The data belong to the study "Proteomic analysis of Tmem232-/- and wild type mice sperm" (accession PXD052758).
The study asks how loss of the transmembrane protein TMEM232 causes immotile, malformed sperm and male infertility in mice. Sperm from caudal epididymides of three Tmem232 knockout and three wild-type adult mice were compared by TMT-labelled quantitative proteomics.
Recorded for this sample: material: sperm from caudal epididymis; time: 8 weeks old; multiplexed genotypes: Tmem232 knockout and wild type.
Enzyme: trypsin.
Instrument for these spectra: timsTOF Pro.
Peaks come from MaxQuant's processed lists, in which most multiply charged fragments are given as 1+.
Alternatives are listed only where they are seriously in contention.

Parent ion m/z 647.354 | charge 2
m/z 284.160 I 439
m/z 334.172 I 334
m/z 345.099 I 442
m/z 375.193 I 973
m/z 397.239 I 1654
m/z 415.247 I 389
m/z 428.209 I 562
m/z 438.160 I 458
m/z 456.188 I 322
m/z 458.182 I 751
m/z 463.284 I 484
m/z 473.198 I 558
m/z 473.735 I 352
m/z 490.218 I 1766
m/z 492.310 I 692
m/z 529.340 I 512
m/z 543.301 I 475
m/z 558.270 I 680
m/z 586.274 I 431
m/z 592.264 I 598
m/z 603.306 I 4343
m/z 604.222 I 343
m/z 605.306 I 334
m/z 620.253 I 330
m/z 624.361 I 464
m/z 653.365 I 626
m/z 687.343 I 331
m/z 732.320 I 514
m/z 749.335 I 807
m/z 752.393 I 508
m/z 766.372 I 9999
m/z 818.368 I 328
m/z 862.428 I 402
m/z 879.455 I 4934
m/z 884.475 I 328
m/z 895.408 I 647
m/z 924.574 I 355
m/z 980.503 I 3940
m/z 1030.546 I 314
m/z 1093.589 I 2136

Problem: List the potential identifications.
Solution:
  SLLTLYLDNNK - confident, 99%

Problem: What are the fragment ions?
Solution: 375.19: y(3), 397.24: b(4)-H2O, 415.25: b(4), 473.20: y(4)-NH3, 490.22: y(4), 586.27: y(5)-NH3, 603.31: y(5), 749.34: y(6)-NH3, 766.37: y(6), 862.43: y(7)-NH3, 879.46: y(7), 980.50: y(8), 1093.59: y(9)

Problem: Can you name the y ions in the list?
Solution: y3, y4, y5, y6, y7, y8 and y9.

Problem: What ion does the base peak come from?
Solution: m/z 766.372 represents y(6), namely the last 6 residues (YLDNNK), charge 1+.

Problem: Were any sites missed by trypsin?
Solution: Missed cleavages: none.

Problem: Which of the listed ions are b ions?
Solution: b4.